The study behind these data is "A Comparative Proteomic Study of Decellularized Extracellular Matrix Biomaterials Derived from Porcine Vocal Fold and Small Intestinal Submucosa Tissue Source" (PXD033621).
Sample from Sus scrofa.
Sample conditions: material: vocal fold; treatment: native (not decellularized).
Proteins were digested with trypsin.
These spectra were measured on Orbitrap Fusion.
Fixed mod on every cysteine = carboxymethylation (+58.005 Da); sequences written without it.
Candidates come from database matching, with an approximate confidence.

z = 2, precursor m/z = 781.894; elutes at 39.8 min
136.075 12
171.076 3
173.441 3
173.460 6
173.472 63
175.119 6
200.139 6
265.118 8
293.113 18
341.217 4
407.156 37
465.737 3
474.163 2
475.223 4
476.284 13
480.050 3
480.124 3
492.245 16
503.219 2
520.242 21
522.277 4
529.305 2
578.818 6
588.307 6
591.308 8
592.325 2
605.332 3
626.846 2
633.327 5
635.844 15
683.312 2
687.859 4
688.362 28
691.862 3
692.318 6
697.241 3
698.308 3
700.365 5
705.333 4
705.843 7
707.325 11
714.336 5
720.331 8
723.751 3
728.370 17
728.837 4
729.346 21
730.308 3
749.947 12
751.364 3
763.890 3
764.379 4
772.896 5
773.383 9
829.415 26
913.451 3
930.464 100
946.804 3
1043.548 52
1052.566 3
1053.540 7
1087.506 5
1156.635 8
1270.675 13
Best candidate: YENLITTHDSTIR
Estimated confidence: confident, 99%
Mods: none
Formula: C67H107N19O24
Theoretical neutral mass: 1561.7736 Da
Species: Sus scrofa
Peak labels: 136.08 is imm Y; 175.12 is y1+; 265.12 is a2+; 293.11 is b2+; 341.22 is internal-NLI; 407.16 is b3+; 465.74 is y8++; 476.28 is y4+; 492.25 is a4+; 503.22 is b4-NH3+; 520.24 is b4+; 522.28 is y9++; 578.82 is y10++; 591.31 is y5+; 605.33 is a5+; 633.33 is b5+; 635.84 is y11++; 700.37 is y12++; 728.37 is y6+; 772.90 is prec-H2O++; 773.38 is prec-NH3++; 829.42 is y7+; 930.46 is y8+; 1043.55 is y9+; 1087.51 is b9+; 1156.64 is y10+; 1270.68 is y11+